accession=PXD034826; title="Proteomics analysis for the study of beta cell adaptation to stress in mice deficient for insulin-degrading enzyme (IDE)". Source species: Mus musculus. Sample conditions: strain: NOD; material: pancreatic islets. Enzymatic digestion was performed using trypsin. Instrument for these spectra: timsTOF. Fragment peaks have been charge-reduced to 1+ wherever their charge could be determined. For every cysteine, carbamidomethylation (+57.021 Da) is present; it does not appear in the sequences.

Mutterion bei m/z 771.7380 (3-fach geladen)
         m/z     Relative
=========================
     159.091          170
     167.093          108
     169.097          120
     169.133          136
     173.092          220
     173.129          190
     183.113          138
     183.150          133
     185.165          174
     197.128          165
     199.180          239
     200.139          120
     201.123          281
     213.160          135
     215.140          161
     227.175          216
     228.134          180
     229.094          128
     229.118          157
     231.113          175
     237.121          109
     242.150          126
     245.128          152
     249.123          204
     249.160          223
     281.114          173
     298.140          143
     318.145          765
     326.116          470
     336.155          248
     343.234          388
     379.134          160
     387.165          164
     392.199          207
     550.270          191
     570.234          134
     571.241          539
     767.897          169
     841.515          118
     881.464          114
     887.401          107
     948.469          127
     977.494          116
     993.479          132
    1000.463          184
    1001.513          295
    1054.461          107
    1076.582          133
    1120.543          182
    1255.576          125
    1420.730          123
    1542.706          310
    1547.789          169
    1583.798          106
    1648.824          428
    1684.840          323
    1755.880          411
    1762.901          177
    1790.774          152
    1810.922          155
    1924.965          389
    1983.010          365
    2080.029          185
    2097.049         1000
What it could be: unassigned
Observed mass: 2312.192 Da